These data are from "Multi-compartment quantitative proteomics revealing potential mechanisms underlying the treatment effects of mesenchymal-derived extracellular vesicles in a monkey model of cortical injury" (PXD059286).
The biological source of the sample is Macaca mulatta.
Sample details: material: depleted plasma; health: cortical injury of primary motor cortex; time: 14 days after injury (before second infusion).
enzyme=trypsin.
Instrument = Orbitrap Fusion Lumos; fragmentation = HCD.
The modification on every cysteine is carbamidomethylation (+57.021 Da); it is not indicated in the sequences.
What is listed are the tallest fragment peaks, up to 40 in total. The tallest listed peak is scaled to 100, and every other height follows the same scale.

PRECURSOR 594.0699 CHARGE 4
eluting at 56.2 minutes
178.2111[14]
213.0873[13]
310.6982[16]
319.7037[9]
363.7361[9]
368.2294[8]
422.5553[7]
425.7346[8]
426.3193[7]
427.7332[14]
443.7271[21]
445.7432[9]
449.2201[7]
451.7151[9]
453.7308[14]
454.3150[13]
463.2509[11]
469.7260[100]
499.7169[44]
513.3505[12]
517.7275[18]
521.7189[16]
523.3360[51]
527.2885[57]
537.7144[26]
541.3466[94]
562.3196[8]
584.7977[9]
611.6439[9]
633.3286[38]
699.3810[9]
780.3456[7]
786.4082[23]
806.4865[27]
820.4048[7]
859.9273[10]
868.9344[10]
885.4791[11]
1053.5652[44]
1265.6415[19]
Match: RLAISPPATSNPDPAVSHVTNTK
Conf.: very strong, 99%
Next best: none
Mods: none
Precursor mass error: +2.4 ppm
Intensity explained: 60%
Cleavages seen: 13 of 22
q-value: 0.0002
Organism: Macaca mulatta
Neutral mass: 2372.250 Da
Order taken from the database: R1-I4, T9-N11, P14-A15, T20-K23
Peak annotations:
| m/z | ion |
|---|---|
| 213.0873 | int. PD |
| 310.6982 | b6-H2O++ |
| 319.7037 | b6++ |
| 368.2294 | b7++ |
| 422.5553 | y12+++ |
| 426.3193 | a4 |
| 454.3150 | b4 |
| 463.2509 | y4 |
| 513.3505 | a5 |
| 523.3360 | b5-H2O |
| 527.2885 | y10++ |
| 541.3466 | b5 |
| 562.3196 | y5 |
| 584.7977 | y11++ |
| 611.6439 | y18+++ |
| 633.3286 | y12++ |
| 699.3810 | y6 |
| 786.4082 | y7 |
| 806.4865 | b8 |
| 859.9273 | y17-NH3++ |
| 885.4791 | y8 |
| 1053.5652 | y10 |
| 1265.6415 | y12 |